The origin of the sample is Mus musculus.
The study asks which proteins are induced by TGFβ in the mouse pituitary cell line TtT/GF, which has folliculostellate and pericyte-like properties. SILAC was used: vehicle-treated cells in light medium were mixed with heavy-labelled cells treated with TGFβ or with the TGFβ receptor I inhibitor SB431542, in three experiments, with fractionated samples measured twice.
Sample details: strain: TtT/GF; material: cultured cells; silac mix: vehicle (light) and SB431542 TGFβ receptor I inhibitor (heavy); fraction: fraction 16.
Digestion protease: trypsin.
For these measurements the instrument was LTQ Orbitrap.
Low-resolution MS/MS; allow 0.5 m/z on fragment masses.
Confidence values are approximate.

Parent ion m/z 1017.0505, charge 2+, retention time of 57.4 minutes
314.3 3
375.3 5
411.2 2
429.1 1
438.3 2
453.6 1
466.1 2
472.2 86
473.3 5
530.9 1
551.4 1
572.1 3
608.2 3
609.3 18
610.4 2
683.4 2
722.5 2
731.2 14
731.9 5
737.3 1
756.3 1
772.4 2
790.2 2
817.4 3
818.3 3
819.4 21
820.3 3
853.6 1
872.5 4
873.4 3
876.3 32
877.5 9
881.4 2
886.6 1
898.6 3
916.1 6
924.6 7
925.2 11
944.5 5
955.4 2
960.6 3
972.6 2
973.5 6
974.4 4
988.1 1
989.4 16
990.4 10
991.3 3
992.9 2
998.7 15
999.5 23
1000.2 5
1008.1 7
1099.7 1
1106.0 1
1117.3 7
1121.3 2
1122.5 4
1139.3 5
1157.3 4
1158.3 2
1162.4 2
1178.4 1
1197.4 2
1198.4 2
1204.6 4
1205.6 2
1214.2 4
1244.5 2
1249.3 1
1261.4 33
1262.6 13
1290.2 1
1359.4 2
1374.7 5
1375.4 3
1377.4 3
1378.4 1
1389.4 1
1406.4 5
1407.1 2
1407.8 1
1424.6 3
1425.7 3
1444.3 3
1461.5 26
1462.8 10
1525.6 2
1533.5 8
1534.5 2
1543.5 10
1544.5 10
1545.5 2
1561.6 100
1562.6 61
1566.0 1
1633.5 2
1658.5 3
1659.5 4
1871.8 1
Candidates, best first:
1) LASQGDSIGSQLGPIHPPPR(+6), 0.99
PTMs: a heavy SILAC label on R20; Chemical formula: C82[13C]6H143N27O28; Error: +3.3 ppm; From protein: Far upstream element-binding protein 2 (Khsrp, Q3U0V1); Protein positions: 124-143; Order taken from the database: L1-A2, G5-D6, S10-Q11, P14-I15, P18-R20
Labelled peaks: 375.3 is y3; 472.2 is y4; 473.3 is y4 iso1; 572.1 is b6; 609.3 is y5; 610.4 is y5 iso1; 731.2 is y14++; 817.4 is y16++; 819.4 is y7; 820.3 is y7 iso1; 876.3 is y8; 877.5 is y8 iso1; 881.4 is y17++; 925.2 is y18++; 989.4 is y9; 990.4 is y9 iso1; 1139.3 is b12-H2O; 1157.3 is b12; 1158.3 is b12 iso1; 1204.6 is y11; 1205.6 is y11 iso1; 1261.4 is y12; 1262.6 is y12 iso1; 1374.7 is y13; 1424.6 is b15; 1425.7 is b15 iso1; 1461.5 is y14; 1543.5 is b16-H2O; 1544.5 is b16-H2O iso1; 1561.6 is b16; 1562.6 is b16 iso1; 1658.5 is b17; 1659.5 is b17 iso1